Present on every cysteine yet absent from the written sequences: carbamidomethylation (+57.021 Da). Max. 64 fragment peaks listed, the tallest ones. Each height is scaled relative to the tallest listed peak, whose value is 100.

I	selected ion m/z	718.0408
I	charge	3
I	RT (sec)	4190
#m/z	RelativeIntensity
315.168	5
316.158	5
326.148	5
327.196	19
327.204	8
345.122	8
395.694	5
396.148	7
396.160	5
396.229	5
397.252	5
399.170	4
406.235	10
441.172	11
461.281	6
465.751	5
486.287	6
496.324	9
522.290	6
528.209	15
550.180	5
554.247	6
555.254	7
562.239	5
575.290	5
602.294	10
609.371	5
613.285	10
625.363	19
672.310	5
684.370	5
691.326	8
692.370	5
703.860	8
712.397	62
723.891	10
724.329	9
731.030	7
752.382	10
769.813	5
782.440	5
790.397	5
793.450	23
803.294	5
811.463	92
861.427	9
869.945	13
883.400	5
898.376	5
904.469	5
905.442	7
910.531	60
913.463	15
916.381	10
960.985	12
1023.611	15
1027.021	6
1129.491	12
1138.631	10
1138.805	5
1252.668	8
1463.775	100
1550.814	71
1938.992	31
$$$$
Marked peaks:
- y3 +IHK, 397.252
- y4 +V, 496.324
- y5 +E, 625.363
- y6 +S, 712.397
- y7 +V, 811.463
- y7++, 406.235
- y8 +V, 910.531
- y9 +L, 1023.611
- y10 +D, 1138.631
- y11 +N, 1252.668
- y13 +PN, 1463.775
- y14 +S, 1550.814
- y16++ +GM, 869.945
- y17++ +S, 913.463
- y18 +L, 1938.992
- y19++ +N, 1027.021
- b3 +VNL, 327.204
- b6 +SGM, 602.294
- b11, 1129.491
- y7-H2O, 793.450
- y13-NH3++, 723.891
- y16-NH3++, 861.427
- y18-H2O++, 960.985
- b4-H2O, 396.229
- b7-NH3, 672.310
- b9-NH3, 883.400
- NLS internal, 315.168
- PNND internal, 441.172
Rank 1: VNLSGMSPNNDLVVSEVIHK - confident, 99%
Chemical formula: C92H154N26O31S
Theoretical neutral mass: 2151.0994 Da
Explained intensity: 73%
Backbone bonds with an ion: 15 of 19
Precursor neutral mass: 2151.101 Da
Stretches of unproven order: G5-M6, P8-N9, I18-K20

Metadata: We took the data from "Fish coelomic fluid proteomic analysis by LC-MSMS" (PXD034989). Digestion of the proteins employed trypsin. The instrument in this experiment was timsTOF Pro.